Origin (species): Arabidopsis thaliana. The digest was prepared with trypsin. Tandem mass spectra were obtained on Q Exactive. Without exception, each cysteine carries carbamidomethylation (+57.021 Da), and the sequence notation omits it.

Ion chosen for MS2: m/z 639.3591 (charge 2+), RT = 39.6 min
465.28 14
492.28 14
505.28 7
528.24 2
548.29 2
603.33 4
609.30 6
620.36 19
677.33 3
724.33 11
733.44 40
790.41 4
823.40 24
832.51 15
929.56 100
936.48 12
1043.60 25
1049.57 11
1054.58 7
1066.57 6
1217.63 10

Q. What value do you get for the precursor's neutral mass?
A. The neutral mass is 1276.704 Da, from (m/z − 1.00728) × 2.

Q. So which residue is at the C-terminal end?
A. Arginine (R)

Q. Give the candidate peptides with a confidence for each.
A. AYNPVIQGLFR (very high)

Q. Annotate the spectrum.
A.
* 620.36 = y5
* 733.44 = y6
* 832.51 = y7
* 929.56 = y8
* 465.28 = y8++
* 1043.60 = y9
* 603.33 = y5-NH3
* 528.24 = b5-NH3

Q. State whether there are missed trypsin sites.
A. Missed sites: 0.

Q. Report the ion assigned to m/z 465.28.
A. Assignment for m/z 465.28: y8++, i.e. the last 8 residues (PVIQGLFR), charge 2+.

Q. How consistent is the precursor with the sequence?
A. That is an error of +8.5 ppm, since the calculated m/z is 639.3537.